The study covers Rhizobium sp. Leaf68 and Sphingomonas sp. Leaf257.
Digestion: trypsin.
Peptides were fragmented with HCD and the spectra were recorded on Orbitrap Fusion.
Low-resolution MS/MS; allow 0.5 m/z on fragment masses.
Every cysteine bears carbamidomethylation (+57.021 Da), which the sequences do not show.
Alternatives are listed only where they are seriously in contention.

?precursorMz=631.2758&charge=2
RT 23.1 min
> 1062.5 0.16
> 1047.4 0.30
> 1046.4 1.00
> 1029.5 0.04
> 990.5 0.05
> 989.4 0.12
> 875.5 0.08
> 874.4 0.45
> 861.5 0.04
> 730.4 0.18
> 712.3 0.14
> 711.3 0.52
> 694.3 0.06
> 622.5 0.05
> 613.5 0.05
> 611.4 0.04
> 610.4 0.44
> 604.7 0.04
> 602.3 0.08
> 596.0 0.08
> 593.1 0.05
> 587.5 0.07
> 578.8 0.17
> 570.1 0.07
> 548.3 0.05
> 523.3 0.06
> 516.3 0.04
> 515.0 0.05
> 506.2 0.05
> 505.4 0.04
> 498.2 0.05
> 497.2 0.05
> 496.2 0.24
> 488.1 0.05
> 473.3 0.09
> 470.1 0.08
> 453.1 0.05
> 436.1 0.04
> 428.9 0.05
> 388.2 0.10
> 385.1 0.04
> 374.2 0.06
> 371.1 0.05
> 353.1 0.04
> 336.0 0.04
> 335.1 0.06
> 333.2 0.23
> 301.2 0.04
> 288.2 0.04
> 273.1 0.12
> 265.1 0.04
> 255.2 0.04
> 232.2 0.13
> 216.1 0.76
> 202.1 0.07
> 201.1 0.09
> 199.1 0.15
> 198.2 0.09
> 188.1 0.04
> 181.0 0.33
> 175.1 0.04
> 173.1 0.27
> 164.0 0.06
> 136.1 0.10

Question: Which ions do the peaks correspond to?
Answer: 175.1 y1 +R | 232.2 y2 +G | 333.2 y3 +T | 496.2 y4 +Y | 610.4 y5 +N | 711.3 y6 +T | 874.4 y7 +Y | 989.4 y8 +D | 1046.4 y9 +G | 216.1 b2 +SQ | 273.1 b3 +G | 388.2 b4 +D | 694.3 y6-NH3 | 578.8 y10-H2O²⁺ | 198.2 b2-H2O | 199.1 b2-NH3 | 255.2 b3-H2O | 371.1 b4-NH3 | 188.1 a2 | 523.3 a5 | 136.1 immonium Y | 497.2 y4 M+1 | 611.4 y5 M+1 | 712.3 y6 M+1 | 875.5 y7 M+1 | 990.5 y8 M+1 | 1047.4 y9 M+1

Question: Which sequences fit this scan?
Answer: SQGDYTNYTGR
Confidence: 99%

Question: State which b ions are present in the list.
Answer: b2, b3 and b4.